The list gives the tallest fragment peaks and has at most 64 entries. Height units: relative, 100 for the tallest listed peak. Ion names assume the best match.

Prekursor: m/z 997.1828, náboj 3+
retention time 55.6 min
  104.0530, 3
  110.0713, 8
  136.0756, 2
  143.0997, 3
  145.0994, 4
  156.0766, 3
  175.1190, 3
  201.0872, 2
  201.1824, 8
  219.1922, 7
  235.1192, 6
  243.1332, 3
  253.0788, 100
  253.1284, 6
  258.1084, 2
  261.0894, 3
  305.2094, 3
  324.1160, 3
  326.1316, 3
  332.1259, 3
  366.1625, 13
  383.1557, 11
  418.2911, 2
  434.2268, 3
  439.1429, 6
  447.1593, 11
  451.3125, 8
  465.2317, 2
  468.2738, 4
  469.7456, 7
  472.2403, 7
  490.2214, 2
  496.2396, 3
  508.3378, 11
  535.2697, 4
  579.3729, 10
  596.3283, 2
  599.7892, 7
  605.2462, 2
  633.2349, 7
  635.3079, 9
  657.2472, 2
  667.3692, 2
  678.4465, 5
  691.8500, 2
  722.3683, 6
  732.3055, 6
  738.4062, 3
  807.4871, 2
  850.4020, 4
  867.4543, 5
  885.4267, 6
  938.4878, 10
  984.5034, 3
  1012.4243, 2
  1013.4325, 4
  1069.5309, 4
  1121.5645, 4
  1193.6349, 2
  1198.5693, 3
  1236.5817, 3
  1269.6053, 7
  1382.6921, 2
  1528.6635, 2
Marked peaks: y1 at 451.3125, y2 at 508.3378, y3 at 579.3729, y4 at 678.4465, y5 at 807.4871, y8 at 1193.6349, b1 at 468.2738, b3 at 596.3283, b4 at 667.3692, b5 at 738.4062, b6 at 867.4543, b7 at 938.4878, b8 at 1069.5309, b9 at 1198.5693, b10 at 1269.6053, b11 at 1382.6921, int(EAM) at 332.1259, immonium M at 104.0530, immonium Y at 136.0756, cleaved tag at 305.2094
Leading candidate: (itraq8)-YGAAAEAMEAIELTAEEQEVAGK(itraq8) - 0.99
PTMs: an iTRAQ 8-plex tag on the N-terminus and an iTRAQ 8-plex tag on K23; Formula: C115[13C]14H209N31[15N]2O45S; Theoretical neutral mass: 2988.5211 Da; Error: +1.8 ppm; Intensity explained: 23%; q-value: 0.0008; Protein's organism: Penaeus vannamei; Observed mass: 2988.527 Da

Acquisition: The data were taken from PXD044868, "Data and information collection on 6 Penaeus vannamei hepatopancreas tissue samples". The sample originates from Penaeus vannamei. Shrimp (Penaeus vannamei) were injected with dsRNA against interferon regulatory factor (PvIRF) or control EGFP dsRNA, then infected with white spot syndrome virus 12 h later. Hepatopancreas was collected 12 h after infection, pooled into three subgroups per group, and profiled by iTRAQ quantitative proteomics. Conditions of this sample: material: hepatopancreas; treatment: white spot syndrome virus infection; time: 12 h post infection. The proteins were cleaved with trypsin. Instrument | Q Exactive HF.